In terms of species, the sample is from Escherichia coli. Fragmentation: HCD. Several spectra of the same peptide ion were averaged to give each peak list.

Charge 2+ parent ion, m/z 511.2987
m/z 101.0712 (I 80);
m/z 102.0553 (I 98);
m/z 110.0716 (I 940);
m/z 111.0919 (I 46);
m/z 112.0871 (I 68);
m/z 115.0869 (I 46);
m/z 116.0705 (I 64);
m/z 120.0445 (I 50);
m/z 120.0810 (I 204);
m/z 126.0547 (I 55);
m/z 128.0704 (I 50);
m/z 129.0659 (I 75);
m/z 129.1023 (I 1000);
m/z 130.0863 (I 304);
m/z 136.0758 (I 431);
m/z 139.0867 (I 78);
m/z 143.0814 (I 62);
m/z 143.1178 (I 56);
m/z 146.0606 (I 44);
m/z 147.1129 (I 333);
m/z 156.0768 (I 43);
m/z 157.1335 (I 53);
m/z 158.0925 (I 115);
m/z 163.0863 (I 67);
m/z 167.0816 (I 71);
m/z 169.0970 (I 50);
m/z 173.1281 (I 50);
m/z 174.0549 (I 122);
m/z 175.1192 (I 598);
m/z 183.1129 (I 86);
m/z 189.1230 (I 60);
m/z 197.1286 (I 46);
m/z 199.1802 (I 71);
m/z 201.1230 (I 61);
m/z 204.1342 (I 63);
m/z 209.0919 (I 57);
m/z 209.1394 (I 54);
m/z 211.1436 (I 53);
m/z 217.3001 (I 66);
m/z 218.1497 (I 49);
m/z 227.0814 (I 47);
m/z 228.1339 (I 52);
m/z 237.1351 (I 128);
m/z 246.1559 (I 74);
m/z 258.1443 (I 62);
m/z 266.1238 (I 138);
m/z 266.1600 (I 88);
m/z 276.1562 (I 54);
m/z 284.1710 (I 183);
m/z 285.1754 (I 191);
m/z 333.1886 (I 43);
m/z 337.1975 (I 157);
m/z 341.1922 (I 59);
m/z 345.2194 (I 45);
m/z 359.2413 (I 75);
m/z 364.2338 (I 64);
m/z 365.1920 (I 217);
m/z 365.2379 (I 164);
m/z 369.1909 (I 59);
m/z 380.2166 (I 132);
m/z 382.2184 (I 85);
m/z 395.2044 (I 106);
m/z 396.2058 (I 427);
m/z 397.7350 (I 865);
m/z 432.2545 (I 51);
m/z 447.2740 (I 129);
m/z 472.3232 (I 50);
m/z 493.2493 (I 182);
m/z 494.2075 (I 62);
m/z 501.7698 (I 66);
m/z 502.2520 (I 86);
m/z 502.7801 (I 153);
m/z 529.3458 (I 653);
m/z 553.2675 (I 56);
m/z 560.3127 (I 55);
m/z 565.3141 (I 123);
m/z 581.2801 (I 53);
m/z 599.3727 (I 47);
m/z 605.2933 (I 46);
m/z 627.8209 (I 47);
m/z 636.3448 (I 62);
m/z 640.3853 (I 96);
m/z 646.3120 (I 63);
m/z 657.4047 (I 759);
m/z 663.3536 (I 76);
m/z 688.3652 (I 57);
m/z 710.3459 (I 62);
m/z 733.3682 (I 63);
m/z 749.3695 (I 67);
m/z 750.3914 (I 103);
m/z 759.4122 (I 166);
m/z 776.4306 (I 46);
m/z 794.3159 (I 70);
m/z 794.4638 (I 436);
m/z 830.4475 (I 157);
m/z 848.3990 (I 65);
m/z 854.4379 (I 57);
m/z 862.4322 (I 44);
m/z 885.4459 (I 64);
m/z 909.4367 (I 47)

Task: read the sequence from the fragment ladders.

The neutral mass of the precursor (m/z 511.2987, 2+) is 1020.583 Da.

Stepping through the y ions from the C-terminus, beginning from water plus a proton (19.018):
y1 175.1192: +156.1014 = R
y2 246.1559: +71.0367 = A
y3 359.2413: +113.0854 = L/I
y4 472.3232: +113.0819 = L/I
y5 529.3458: +57.0226 = G
y6 657.4047: +128.0589 = Q
y7 794.4638: +137.0591 = H
What remains between the final y ion and the whole peptide (MH+)? 227.13 = perhaps A + R, or L/I + N, or Q + V (order unknown)

In the b series, reading runs from the N-terminus and begins at a proton (1.007):
b? 129.0659: +128.0586 = perhaps Q, or A + G (order unknown)
b? 228.1339: +99.0680 = V
b? 365.1920: +137.0581 = H
b? 493.2493: +128.0573 = Q
b? 663.3536: +170.1043 = perhaps A + V, or G + L/I (order unknown)
Step from the last b ion to MH+ less water: 340.23 = a gap (residues unknown)

Together the steps give [128.0586 Da]VHQGLLAR, with each open stretch written as its mass. Mass does not tell L from I, so L stands for either.

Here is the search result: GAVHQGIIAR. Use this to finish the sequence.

Gap 128.0586 -> GA (128.059)
Whole peptide: calculated 1020.583 Da, measured 1020.583.

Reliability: 0.99
Peaks accounted for: 175.12 [y1], 246.16 [y2], 359.24 [y3], 472.32 [y4], 529.35 [y5], 657.40 [y6], 794.46 [y7], 397.74 [y7^2], 447.27 [y8^2], 129.07 [b2], 228.13 [b3], 365.19 [b4], 493.25 [b5], 663.35 [b7], 158.09 [y1-17], 759.41 [b8-17], 830.45 [b9-17], 101.07 [a2], 337.20 [a4], 502.78 [prec-17^2], 209.14 [internal-VH-28], 237.14 [internal-VH], 266.12 [internal-HQ], 110.07 [imm. H], 112.09 [imm. R-17]